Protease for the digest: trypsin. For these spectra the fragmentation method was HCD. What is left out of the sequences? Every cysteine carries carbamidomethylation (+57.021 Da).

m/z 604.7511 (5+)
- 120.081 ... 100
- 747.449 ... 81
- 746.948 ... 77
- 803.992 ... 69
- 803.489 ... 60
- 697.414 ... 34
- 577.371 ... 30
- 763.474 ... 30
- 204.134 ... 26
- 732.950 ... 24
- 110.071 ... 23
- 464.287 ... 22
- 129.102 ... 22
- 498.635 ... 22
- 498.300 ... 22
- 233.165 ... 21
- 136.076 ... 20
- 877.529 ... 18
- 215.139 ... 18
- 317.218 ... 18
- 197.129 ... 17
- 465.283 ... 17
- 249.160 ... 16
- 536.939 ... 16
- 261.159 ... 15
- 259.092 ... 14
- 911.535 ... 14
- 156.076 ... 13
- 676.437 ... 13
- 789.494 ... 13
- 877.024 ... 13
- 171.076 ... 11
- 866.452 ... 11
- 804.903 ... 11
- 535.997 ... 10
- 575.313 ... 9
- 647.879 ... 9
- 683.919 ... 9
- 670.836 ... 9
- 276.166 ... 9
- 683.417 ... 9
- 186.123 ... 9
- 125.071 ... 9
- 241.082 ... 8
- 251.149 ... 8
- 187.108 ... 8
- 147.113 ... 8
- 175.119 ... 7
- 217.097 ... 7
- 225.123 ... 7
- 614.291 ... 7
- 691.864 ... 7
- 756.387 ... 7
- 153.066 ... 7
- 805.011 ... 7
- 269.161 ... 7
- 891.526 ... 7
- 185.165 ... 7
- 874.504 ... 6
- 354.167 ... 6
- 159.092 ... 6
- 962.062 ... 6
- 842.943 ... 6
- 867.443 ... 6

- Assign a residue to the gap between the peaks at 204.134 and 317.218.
  It works out to 113.084, which fits leucine or isoleucine (L/I) (residue mass 113.084).

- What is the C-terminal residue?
  Lysine, K.

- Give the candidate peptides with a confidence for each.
  HILRFNRPFLVVIFSTSTQSVLFLGK, very high, 99%

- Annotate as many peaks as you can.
  120.08,imm(F)
747.45,b12^2 13C
746.95,b12^2
803.99,b13^2 13C
803.49,b13^2
697.41,b11^2
577.37,y5
763.47,y7
204.13,y2
110.07,imm(H)
464.29,y4
129.10,y1-H2O
498.64,b12^3 13C
498.30,b12^3
233.17,internal-FL-CO
877.53,b14^2 13C
317.22,y3
465.28,b11^3
261.16,internal-FL
911.54,b15-H2O^2
676.44,y6
877.02,b14^2
536.00,b13^3
647.88,b10^2
186.12,y2-H2O
251.15,b2
187.11,y2-NH3
147.11,y1
891.53,y8
874.50,y8-NH3
962.06,b16-H2O^2

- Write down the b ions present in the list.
  b2, b10, b11, b12, b13 and b14.

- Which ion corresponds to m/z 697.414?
  The signal at m/z 697.414 corresponds to b11^2, namely the first 11 residues (HILRFNRPFLV), charge 2+.

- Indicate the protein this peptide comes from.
  Kallistatin (SERPINA4, P29622), residues 395 to 420.

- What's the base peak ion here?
  You are looking at imm(F) at m/z 120.081, which corresponds to the immonium ion of phenylalanine.